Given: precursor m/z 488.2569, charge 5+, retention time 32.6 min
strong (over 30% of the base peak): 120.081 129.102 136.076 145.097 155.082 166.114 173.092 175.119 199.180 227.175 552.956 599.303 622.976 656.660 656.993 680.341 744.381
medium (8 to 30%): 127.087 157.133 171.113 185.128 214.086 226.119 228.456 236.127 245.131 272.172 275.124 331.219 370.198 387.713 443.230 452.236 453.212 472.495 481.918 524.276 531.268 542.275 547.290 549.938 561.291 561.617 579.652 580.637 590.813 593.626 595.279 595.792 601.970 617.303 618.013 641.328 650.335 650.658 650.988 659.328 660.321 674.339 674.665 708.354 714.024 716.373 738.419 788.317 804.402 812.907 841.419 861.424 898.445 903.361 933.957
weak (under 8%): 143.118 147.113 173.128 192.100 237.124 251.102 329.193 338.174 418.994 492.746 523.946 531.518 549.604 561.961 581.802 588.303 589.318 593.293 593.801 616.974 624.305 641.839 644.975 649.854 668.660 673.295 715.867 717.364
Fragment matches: 166.114 is y2^2+, 175.119 is y1, 199.180 is a2, 227.175 is b2, 331.219 is y2, 387.713 is y7^2+, 443.230 is y8-H2O^2+, 452.236 is y8^2+, 542.275 is y15^3+, 561.291 is y16^3+, 595.279 is y11^2+, 599.303 is y17^3+, 622.976 is y18^3+, 656.660 is y19^3+, 656.993 is y19^3+ 13C, 659.328 is y12^2+, 680.341 is y20^3+, 714.024 is y21^3+, 715.867 is y13^2+, 716.373 is y13^2+ 13C, 738.419 is b8-H2O, 744.381 is y14^2+, 804.402 is y15-NH3^2+, 812.907 is y15^2+, 841.419 is y16^2+, 898.445 is y17^2+, 933.957 is y18^2+
Leading candidate: LLATATANGHGLKGNDESAGLDRR
Certainty: almost certain, 99%
Chemical formula: C100H169N35O36 | Calculated monoisotopic mass: 2436.2469 Da | Error: +0.5 ppm | Intensity explained: 44% | Backbone bonds with an ion: 16 of 23 | Organism: Homo sapiens | Neutral mass: 2436.248 Da

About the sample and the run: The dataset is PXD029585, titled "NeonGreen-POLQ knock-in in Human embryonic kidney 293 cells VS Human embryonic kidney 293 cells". Organism: Homo sapiens. Sample conditions: strain: HEK-293T; material: nuclear extract; extract: mNeonGreen-Trap immunoprecipitation. The proteins underwent trypsin digestion. Fragmentation: HCD; instrument: Orbitrap Exploris 480.